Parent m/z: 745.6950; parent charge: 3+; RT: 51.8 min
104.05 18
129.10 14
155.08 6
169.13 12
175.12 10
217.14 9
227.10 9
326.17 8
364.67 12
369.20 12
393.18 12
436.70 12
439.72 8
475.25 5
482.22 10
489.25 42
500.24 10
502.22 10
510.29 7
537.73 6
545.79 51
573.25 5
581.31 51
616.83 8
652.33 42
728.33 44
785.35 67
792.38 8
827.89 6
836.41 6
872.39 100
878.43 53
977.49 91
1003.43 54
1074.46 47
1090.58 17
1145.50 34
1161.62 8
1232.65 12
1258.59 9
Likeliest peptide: PGPTEVAPEVLAAMSGPMMGHR
ID confidence: almost certain
Modified residues: none
Formula: C95H155N27O29S3
Bond coverage: 15 of 21
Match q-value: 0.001
Species: Akkermansia muciniphila
Termini: one end was not made by the enzyme
Interpreted peaks:
872.39,y8
977.49,b10
785.35,y7
1003.43,y9
878.43,b9
1074.46,y10
728.33,y6
652.33,b7
1145.50,y11
104.05,imm M
1090.58,b11
364.67,y6++
369.20,y3
436.70,y8++
1232.65,b13
393.18,y7++
500.24,y4
482.22,b5
502.22,y9++
175.12,y1
1258.59,y12
227.10,int PE
1161.62,b12
792.38,y15++
326.17,int PEV
510.29,int PEVLA
537.73,y10++
155.08,b2
827.89,y16++
573.25,y11++

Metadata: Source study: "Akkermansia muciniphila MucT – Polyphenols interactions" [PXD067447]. The analysed material came from Akkermansia muciniphila ATCC BAA-835. Sample details: strain: MucT (ATCC BAA-835); material: cells; medium: basal medium; treatment: vehicle control; time: 21 h. The protein sample was treated with trypsin for digestion. Instrument and fragmentation method: Orbitrap Exploris 480, HCD.